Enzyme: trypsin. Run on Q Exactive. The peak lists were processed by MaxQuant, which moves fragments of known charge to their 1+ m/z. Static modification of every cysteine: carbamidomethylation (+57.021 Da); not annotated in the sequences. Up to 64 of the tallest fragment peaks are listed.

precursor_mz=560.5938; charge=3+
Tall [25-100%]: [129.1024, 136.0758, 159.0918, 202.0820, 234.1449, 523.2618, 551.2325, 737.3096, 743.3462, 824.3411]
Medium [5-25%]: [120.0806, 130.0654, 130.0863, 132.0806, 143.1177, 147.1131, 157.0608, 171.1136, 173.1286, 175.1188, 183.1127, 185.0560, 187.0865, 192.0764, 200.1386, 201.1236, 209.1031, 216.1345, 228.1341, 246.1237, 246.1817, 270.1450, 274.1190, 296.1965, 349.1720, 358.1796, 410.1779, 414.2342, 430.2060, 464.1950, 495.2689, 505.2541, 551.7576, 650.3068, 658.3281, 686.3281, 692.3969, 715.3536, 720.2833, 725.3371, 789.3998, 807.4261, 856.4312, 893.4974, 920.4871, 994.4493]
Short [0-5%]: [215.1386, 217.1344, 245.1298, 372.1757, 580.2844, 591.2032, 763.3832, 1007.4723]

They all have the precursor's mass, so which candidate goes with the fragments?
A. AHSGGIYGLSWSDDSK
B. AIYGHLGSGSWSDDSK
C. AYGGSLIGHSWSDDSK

(A)
Series b and y, matched ions: 15 for A, 8 for B and 8 for C.

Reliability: 0.99
Peak identities:
* 129.1024 = y1-H2O
* 130.0863 = y1-NH3
* 136.0758 = Imm-Y
* 143.1177 = int GI-CO
* 147.1131 = y1
* 159.0918 = Imm-W
* 171.1136 = int GI
* 173.1286 = int LS-CO
* 183.1127 = int LS-H2O
* 201.1236 = int LS
* 202.0820 = int SGG
* 209.1031 = b2
* 216.1345 = y2-H2O
* 228.1341 = int GGI
* 234.1449 = y2
* 246.1237 = int SW-CO
* 274.1190 = int SW
* 349.1720 = y3
* 372.1757 = b8++
* 410.1779 = b5
* 464.1950 = y4
* 495.2689 = a6
* 505.2541 = b6-H2O
* 523.2618 = b6
* 551.2325 = y5
* 658.3281 = a7
* 686.3281 = b7
* 715.3536 = a8
* 720.2833 = y6-NH3
* 725.3371 = b8-H2O
* 737.3096 = y6
* 743.3462 = b8
* 824.3411 = y7
* 856.4312 = b9
* 994.4493 = y9